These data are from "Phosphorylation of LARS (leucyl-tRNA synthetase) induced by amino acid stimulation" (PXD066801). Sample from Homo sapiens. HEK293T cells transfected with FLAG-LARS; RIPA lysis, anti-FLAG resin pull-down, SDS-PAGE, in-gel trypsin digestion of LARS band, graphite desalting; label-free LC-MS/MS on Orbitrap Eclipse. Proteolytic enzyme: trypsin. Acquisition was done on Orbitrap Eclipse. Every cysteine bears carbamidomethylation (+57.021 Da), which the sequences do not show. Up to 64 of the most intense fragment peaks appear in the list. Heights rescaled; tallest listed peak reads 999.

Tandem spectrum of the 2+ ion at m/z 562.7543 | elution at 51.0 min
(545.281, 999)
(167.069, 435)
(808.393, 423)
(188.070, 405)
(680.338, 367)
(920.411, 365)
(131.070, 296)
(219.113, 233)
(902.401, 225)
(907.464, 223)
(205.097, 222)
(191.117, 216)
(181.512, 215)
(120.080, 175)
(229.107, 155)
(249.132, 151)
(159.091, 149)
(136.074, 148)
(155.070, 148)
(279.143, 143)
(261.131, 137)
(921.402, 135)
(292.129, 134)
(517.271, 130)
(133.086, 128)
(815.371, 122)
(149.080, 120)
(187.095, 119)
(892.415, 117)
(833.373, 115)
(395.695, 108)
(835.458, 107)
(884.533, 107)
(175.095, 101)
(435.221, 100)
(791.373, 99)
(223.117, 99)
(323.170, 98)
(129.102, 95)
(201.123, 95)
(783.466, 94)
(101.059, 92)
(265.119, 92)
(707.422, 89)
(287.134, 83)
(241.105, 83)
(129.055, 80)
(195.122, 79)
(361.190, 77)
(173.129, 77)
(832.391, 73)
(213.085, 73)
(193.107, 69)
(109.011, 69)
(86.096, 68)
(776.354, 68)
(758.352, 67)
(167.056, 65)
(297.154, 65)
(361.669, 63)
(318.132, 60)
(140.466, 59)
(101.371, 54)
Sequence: EYRPETGSW
How sure: secure
Lower-ranked matches: none in contention
Monoisotopic mass: 1123.4934 Da; Backbone bonds with an ion: 4 of 8; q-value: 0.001; Protein: Nuclear pore complex protein Nup98-Nup96 (NUP98, P52948); Precursor neutral mass: 1123.494 Da
Identified fragments:
- 136.074: Y immonium
- 159.091: W immonium
- 205.097: y1+
- 265.119: a2+
- 292.129: y2+
- 758.352: b6-H2O+
- 776.354: b6+
- 815.371: b7-H2O+
- 832.391: y7+
- 833.373: b7+
- 892.415: a8+
- 902.401: b8-H2O+
- 920.411: b8+